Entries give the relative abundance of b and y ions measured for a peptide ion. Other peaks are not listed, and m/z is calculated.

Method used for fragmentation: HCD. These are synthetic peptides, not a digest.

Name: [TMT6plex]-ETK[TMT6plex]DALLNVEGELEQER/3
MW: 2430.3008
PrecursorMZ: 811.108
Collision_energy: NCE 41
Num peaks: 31
175.1190 320 y1
304.1616 40 y2
359.2128 120 b1
409.2628 40 b3^2+
432.2201 160 y3
460.2605 40 b2
466.7763 999 b4^2+
502.2949 509 b5^2+
558.8369 420 b6^2+
561.2627 50 y4
615.3789 210 b7^2+
672.4004 370 b8^2+
674.3468 130 y5
721.9346 60 b9^2+
786.4559 40 b10^2+
803.3893 20 y6
814.9666 30 b11^2+
860.4108 210 y7
879.4879 30 b12^2+
932.5453 80 b4
989.4534 120 y8
1003.5825 40 b5
1037.0549 10 y16^2+
1116.6665 30 b6
1129.1018 10 b16^2+
1202.5648 100 y10
1315.6488 50 y11
1343.7935 10 b8
1428.7329 20 y12
1499.7700 50 y13
1614.7970 10 y14

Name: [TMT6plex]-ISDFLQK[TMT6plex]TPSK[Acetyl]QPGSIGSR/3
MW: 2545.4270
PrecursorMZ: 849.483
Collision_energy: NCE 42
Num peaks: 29
175.1190 330 y1
262.1510 50 y2
319.1725 120 y3
337.1850 200 y7^2+
343.2543 410 b1
430.2863 150 b2
432.2565 100 y4
519.2885 60 y5
545.3132 999 b3
576.3100 70 y6
645.8947 190 b7^2+
673.3628 549 y7
692.3817 320 b4
696.4186 160 b8^2+
788.4610 70 b10^2+
801.4213 90 y8
805.4657 200 b5
807.4623 40 y13^2+
871.4915 20 y14^2+
873.5137 30 b11^2+
933.5243 150 b6
937.5430 50 b12^2+
971.5269 60 y9
1001.5678 40 y16^2+
1058.5588 70 y10
1155.6117 380 y11
1186.6649 20 b18^2+
1256.6593 90 y12
1613.9172 20 y13

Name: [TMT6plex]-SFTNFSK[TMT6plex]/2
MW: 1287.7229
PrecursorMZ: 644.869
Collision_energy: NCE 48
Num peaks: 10
317.2022 999 b1
376.2757 230 y1
463.3078 200 y2
464.2707 370 b2
565.3184 220 b3
610.3762 80 y3
679.3613 180 b4
724.4191 40 y4
825.4668 20 y5
826.4297 20 b5

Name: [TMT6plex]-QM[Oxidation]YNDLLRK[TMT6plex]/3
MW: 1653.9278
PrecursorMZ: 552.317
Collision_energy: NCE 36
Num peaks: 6
358.2288 172 b1
376.2757 207 y1
379.7761 999 y4^2+
505.2642 69 b2
575.8427 103 y7^2+
897.3974 138 b5

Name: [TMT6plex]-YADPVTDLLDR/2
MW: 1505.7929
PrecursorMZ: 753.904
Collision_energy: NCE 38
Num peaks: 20
175.1190 500 y1
290.1459 30 y2
393.2336 200 b1
403.2299 30 y3
464.2707 120 b2
516.3140 470 y4
579.2976 999 b3
631.3409 30 y5
676.3503 70 b4
732.3887 30 y6
775.4188 60 b5
831.4570 10 y7
876.4664 20 b6
928.5098 809 y8
991.4934 190 b7
1043.5367 30 y9
1104.5775 40 b8
1114.5739 60 y10
1217.6615 10 b9
1332.6885 50 b10

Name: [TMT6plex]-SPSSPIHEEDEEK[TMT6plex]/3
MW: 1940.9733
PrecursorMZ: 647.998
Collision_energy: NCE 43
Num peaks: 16
317.2022 430 b1
376.2757 310 y1
468.2610 100 b7^2+
501.2870 150 b3
505.3183 210 y2
532.7823 60 b8^2+
572.7696 90 y7^2+
588.3190 999 b4
634.3609 270 y3
677.8380 30 y9^2+
685.3718 90 b5
749.3879 200 y4
798.4559 629 b6
878.4305 240 y5
1007.4730 250 y6
1144.5320 80 y7

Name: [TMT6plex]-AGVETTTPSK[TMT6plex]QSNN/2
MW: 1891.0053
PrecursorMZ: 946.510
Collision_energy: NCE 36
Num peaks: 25
133.0608 10 y1
247.1037 20 y2
301.2073 609 b1
334.1357 20 y3
358.2288 559 b2
457.2972 749 b3
462.1943 10 y4
502.2721 20 y7^2+
586.3398 859 b4
687.3875 380 b5
715.9164 400 b10^2+
779.9457 490 b11^2+
788.4351 420 b6
819.4522 140 y5
823.4617 230 b12^2+
880.4832 509 b13^2+
889.4828 999 b7
906.4843 80 y6
1003.5370 739 y7
1073.5676 70 b9
1104.5847 180 y8
1205.6323 100 y9
1306.6801 130 y10
1435.7227 70 y11
1591.8125 20 y13

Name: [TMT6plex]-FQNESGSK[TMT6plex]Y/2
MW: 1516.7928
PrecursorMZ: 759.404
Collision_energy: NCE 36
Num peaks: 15
377.2386 999 b1
505.2972 729 b2
539.3391 420 y2
619.3401 589 b3
626.3711 350 y3
668.8667 390 b8^2+
683.3926 609 y4
748.3827 899 b4
770.4246 999 y5
835.4147 450 b5
892.4362 330 b6
899.4672 440 y6
979.4683 410 b7
1013.5101 619 y7
1141.5687 519 y8

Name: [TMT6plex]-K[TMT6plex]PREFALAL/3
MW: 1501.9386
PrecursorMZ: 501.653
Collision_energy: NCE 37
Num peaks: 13
132.1019 480 y1
203.1390 320 y2
294.2177 60 b1^2+
420.7946 30 b3^2+
485.3159 60 b4^2+
558.8502 220 b5^2+
587.4281 40 b1
594.3687 999 b6^2+
650.9107 769 b7^2+
686.4293 260 b8^2+
916.5251 40 y8
1116.6930 10 b5
1187.7301 30 b6

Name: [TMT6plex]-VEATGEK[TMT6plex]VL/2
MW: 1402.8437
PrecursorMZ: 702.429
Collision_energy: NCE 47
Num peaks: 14
231.1703 290 y2
329.2386 789 b1
458.2812 999 b2
529.3184 390 b3
587.3476 90 b7^2+
588.4282 200 y3
630.3660 200 b4
687.3875 320 b5
717.4708 70 y4
774.4922 120 y5
816.4301 250 b6
875.5400 70 y6
946.5771 80 y7
1075.6196 60 y8

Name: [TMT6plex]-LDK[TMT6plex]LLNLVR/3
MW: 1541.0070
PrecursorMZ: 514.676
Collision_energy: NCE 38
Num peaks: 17
175.1190 709 y1
274.1874 30 y2
343.2543 60 b1
387.2714 30 y3
408.2732 130 b3^2+
458.2812 220 b2
464.8152 270 b4^2+
501.3144 70 y4
521.3572 300 b5^2+
542.8738 380 y7^2+
578.3787 999 b6^2+
600.3873 130 y8^2+
614.3984 60 y5
634.9208 490 b7^2+
684.4550 240 b8^2+
727.4825 30 y6
928.6232 20 b4